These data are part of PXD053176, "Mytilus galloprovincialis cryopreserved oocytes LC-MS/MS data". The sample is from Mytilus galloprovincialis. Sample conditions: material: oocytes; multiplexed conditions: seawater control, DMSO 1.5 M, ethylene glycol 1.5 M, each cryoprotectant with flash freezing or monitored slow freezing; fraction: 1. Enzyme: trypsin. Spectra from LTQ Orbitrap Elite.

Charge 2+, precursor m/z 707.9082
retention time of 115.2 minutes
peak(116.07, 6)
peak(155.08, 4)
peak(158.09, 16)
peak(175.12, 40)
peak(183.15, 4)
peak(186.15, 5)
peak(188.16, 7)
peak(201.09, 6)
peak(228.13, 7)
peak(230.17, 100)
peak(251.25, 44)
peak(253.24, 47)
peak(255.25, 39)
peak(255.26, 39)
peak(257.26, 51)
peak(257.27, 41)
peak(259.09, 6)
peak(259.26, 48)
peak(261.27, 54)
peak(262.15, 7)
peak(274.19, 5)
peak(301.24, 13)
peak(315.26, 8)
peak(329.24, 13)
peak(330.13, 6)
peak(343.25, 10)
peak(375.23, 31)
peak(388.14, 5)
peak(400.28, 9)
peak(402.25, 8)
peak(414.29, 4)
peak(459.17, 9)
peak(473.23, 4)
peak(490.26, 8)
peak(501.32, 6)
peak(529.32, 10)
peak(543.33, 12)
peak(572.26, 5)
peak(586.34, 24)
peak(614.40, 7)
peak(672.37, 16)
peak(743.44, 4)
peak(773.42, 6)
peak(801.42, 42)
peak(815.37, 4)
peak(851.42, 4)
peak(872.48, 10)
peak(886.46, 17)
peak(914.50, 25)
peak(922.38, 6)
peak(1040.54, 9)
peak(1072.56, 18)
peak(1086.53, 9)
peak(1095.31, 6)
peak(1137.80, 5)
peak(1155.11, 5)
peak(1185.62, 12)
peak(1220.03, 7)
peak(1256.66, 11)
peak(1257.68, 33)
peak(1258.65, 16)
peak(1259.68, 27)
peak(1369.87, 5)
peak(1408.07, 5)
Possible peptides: {"[+229.1629]-LAEEELVQVR": "99%"}
Elemental formula: C59[13C]4H108N15[15N]O20
Theoretical neutral mass: 1413.8030 Da
Error: -0.8 ppm
Share of listed intensity explained: 33%
Measured neutral mass: 1413.802 Da
Order not fixed by the main ion series: none
Annotated peaks: 158.09 is y1-NH3; 175.12 is y1; 230.17 is tag ion; 274.19 is y2; 315.26 is a1; 330.13 is int(AEE); 343.25 is b1; 388.14 is int(EEE); 402.25 is y3; 414.29 is b2; 459.17 is int(AEEE); 501.32 is y4; 543.33 is b3; 614.40 is y5; 672.37 is b4; 743.44 is y6; 773.42 is a5; 801.42 is b5; 872.48 is y7; 914.50 is b6; 1072.56 is y9